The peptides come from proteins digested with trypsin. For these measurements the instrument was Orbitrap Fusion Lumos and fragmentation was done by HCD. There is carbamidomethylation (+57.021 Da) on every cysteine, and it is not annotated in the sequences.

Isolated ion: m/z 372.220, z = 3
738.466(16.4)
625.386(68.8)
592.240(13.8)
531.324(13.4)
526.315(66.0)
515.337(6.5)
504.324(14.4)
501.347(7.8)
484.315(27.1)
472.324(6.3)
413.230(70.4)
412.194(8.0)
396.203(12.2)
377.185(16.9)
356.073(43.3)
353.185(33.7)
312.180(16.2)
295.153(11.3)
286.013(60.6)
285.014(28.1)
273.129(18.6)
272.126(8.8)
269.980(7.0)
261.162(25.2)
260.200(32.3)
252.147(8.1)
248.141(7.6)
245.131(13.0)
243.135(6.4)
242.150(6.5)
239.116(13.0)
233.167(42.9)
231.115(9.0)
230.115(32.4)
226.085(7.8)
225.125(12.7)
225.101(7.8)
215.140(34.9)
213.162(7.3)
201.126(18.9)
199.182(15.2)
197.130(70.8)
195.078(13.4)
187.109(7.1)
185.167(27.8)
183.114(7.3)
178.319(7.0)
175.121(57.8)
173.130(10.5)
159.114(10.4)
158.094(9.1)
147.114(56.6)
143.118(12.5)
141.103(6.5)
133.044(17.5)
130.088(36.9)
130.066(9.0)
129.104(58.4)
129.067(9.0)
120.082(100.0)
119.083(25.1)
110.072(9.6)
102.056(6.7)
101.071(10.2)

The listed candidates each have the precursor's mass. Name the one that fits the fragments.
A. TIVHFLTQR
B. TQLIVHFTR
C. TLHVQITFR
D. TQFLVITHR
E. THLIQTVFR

D: TQFLVITHR.

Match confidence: secure
Ions assigned: immonium Q 101.071, immonium H 110.072, immonium F 120.082, y1-NH3+ 158.094, y1+ 175.121, b2+ 230.115, y2-NH3+ 295.153, y2+ 312.180, b3+ 377.185, y3-NH3+ 396.203, y3+ 413.230, y4+ 526.315, y5+ 625.386, y6+ 738.466